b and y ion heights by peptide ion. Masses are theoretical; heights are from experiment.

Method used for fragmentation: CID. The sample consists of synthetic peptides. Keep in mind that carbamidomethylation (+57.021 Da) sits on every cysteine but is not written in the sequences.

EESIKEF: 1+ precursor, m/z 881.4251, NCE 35
259.092 31 b2+
346.124 72 b3+
423.224 41 y3+
459.209 999 b4+
587.304 31 b5+
623.340 608 y5+
716.346 155 b6+
752.383 175 y6+

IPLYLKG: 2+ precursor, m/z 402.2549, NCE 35
211.144 30 b2+
297.186 20 y5++
317.218 10 y3+
324.228 999 b3+
345.713 370 y6++
364.739 10 b6++
480.282 20 y4+
593.366 90 y5+
600.376 10 b5+
690.419 110 y6+

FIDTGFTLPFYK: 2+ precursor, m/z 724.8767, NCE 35
261.160 100 b2+
310.176 40 y2+
376.187 100 b3+
457.245 30 y3+
477.234 100 b4+
534.256 100 b5+
554.297 999 y4+
667.381 240 y5+
681.324 160 b6+
768.429 380 y6+
782.372 130 b7+
895.456 400 b8+
915.497 270 y7+
972.519 330 y8+
1073.567 190 y9+
1139.577 20 b10+
1188.594 619 y10+
1302.641 50 b11+

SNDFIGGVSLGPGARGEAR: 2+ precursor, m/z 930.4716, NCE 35
317.109 50 b3+
375.199 10 y3+
432.220 40 y4+
435.731 50 y9++
464.178 40 b4+
492.273 20 y10++
535.789 20 y11++
577.262 40 b5+
585.323 20 y12++
588.321 20 y5+
613.834 70 y13++
634.283 20 b6+
642.344 80 y14++
659.358 10 y6+
691.305 20 b7+
698.886 80 y15++
714.865 40 b15++
743.376 30 b16++
772.421 999 y16++
790.373 40 b8+
807.897 30 b17++
813.433 60 y8+
829.934 100 y17++
843.416 30 b18++
870.454 90 y9+
877.405 50 b9+
886.956 60 y18++
983.538 30 y10+
990.489 20 b10+
1070.570 50 y11+
1144.563 10 b12+
1169.639 40 y12+
1201.585 20 b13+
1226.660 50 y13+
1283.682 40 y14+
1428.723 90 b15+
1485.745 20 b16+
1614.787 260 b17+
1685.824 80 b18+

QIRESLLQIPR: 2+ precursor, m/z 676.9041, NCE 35
272.172 749 y2+
313.703 874 y5++
385.256 250 y3+
398.251 250 b3+
413.761 250 y7++
478.282 500 y8++
513.314 375 y4+
527.294 250 b4+
556.333 624 y9++
589.848 375 b10++
612.875 250 y10++
626.398 500 y5+
727.410 250 b6+
739.482 250 y6+
826.515 999 y7+
840.494 375 b7+
955.557 874 y8+
968.552 624 b8+
1081.636 874 b9+
1178.689 375 b10+

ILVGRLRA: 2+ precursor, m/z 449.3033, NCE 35
227.175 100 b2+
258.174 33 y4++
326.729 17 b6++
336.219 33 y6++
359.240 33 y3+
383.265 117 b4+
392.761 166 y7++
404.779 999 b7++
515.341 83 y4+
539.366 133 b5+
572.363 17 y5+
652.450 166 b6+
671.431 133 y6+
784.515 67 y7+
808.552 33 b7+

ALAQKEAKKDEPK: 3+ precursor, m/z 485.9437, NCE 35
147.113 11 y1+
185.128 125 b2+
244.166 307 y2+
256.166 23 b3+
308.669 34 y5++
373.208 57 y3+
384.224 34 b4+
408.235 284 y7++
420.751 23 b8++
472.756 182 y8++
512.319 45 b5+
536.803 114 y9++
542.311 182 b10++
600.833 148 y10++
606.833 670 b11++
616.330 125 y5+
636.351 999 y11++
641.362 193 b6+
655.359 136 b12++
692.893 91 y12++
712.399 34 b7+
815.462 11 y7+
840.494 34 b8+
944.505 23 y8+

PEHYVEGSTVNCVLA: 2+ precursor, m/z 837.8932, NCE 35
302.207 10 y3+
364.162 30 b3+
462.238 40 y4+
500.722 20 b9++
527.225 110 b4+
550.256 20 b10++
576.281 120 y5+
607.278 90 b11++
626.293 380 b5+
675.349 50 y6+
687.293 370 b12++
724.846 50 y13++
736.827 809 b13++
755.336 460 b6+
776.397 270 y7+
789.367 80 y14++
793.369 999 b14++
812.357 210 b7+
863.429 30 y8+
899.389 220 b8+
920.451 140 y9+
1000.437 120 b9+
1049.493 240 y10+
1099.505 290 b10+
1148.562 60 y11+
1213.548 160 b11+
1311.625 20 y12+
1373.579 80 b12+
1448.684 10 y13+
1472.647 80 b13+

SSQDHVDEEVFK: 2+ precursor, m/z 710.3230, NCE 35
294.181 406 y2+
303.130 31 b3+
383.685 16 y6++
393.250 281 y3+
418.157 187 b4+
433.219 16 y7++
501.748 281 y8++
514.202 78 b9++
522.292 343 y4+
555.216 468 b5+
559.262 203 y9++
563.736 78 b10++
623.291 250 y10++
637.270 78 b11++
651.335 749 y5+
654.284 562 b6+
666.807 468 y11++
766.362 968 y6+
769.311 718 b7+
865.430 780 y7+
898.354 390 b8+
1002.489 859 y8+
1027.396 500 b9+
1117.516 578 y9+
1126.465 999 b10+
1245.575 62 y10+
1273.533 453 b11+

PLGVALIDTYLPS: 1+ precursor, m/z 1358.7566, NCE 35
438.271 70 b5+
479.250 20 y4+
551.355 150 b6+
664.439 300 b7+
695.325 10 y6+
779.466 280 b8+
808.409 40 y7+
880.514 110 b9+
921.493 50 y8+
992.530 50 y9+
1043.577 440 b10+
1148.620 50 y11+
1156.661 999 b11+
1253.714 330 b12+
1261.704 20 y12+

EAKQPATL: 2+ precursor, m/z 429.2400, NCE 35
132.102 268 y1+
201.087 36 b2+
233.150 999 y2+
304.187 89 y3+
329.182 71 b3+
363.693 125 b7++
364.719 54 y7++
401.239 856 y4+
457.241 71 b4+
529.298 71 y5+
625.330 89 b6+
657.393 125 y6+
726.378 71 b7+